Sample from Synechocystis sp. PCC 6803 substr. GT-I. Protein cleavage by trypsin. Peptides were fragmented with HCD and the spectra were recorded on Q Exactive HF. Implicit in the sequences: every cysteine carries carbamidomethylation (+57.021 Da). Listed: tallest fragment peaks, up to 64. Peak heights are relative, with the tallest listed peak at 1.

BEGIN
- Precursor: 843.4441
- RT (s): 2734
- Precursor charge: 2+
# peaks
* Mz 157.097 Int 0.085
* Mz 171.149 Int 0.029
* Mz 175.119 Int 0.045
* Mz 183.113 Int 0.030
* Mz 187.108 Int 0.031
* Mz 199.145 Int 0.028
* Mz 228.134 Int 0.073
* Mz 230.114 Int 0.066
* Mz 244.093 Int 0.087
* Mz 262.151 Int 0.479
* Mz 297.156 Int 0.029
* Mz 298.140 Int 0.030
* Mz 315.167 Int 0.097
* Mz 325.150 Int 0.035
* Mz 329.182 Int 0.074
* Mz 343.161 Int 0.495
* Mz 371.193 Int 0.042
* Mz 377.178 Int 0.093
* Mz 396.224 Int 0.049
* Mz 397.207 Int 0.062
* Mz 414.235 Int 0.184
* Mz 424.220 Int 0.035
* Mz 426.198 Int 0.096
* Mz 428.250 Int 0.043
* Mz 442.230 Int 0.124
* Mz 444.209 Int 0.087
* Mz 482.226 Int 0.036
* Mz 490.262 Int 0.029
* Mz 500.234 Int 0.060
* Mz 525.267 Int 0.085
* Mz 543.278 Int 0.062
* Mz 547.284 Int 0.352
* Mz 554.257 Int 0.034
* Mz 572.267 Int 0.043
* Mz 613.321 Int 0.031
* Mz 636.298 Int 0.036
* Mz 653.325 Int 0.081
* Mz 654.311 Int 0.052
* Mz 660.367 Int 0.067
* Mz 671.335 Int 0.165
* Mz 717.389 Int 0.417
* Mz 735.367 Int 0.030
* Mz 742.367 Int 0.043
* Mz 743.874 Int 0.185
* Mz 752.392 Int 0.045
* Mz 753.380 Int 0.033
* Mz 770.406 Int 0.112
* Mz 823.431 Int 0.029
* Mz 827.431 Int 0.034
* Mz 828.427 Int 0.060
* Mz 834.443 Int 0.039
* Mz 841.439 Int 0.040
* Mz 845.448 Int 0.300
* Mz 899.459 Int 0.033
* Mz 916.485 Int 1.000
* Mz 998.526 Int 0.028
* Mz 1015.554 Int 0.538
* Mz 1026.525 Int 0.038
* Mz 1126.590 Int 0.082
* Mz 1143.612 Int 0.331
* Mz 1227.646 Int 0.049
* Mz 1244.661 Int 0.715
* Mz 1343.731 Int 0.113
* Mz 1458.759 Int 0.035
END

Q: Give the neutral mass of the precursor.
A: 1684.874 Da. Working: subtract the proton mass 1.00728 from the m/z, then multiply by 2.

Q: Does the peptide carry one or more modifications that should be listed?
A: No modification to report.

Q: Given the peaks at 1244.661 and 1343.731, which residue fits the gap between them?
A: The difference is 99.070, which corresponds to valine (V), residue mass 99.068.

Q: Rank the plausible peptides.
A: VGADVTQVAQGIGLDSR (firm)

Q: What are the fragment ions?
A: {"157.097": "b2", "175.119": "y1", "228.134": "b3", "230.114": "int TQ", "244.093": "int GAD", "262.151": "y2", "315.167": "a4", "325.150": "b4-18", "329.182": "int VTQ", "343.161": "b4", "377.178": "y3", "414.235": "a5", "424.220": "b5-18", "428.250": "int VTQV", "442.230": "b5", "444.209": "int DVTQ", "490.262": "y4", "525.267": "b6-18", "543.278": "b6", "547.284": "y5", "653.325": "b7-18", "654.311": "b7-17", "660.367": "y6", "671.335": "b7", "717.389": "y7", "752.392": "b8-18", "753.380": "b8-17", "770.406": "b8", "823.431": "b9-18", "827.431": "y8-18", "828.427": "y8-17", "834.443": "precursor-18^2", "841.439": "b9", "845.448": "y8", "899.459": "y9-17", "916.485": "y9", "998.526": "y10-17", "1015.554": "y10", "1026.525": "b11", "1126.590": "y11-17", "1143.612": "y11", "1244.661": "y12", "1343.731": "y13", "1458.759": "y14"}

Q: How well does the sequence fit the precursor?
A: Taking 843.4445 as the calculated m/z, the error equals -0.5 ppm.

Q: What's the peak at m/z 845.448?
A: For m/z 845.448, the assignment is y8: the last 8 residues (QGIGLDSR), charge 1+.

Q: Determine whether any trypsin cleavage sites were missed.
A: No, none.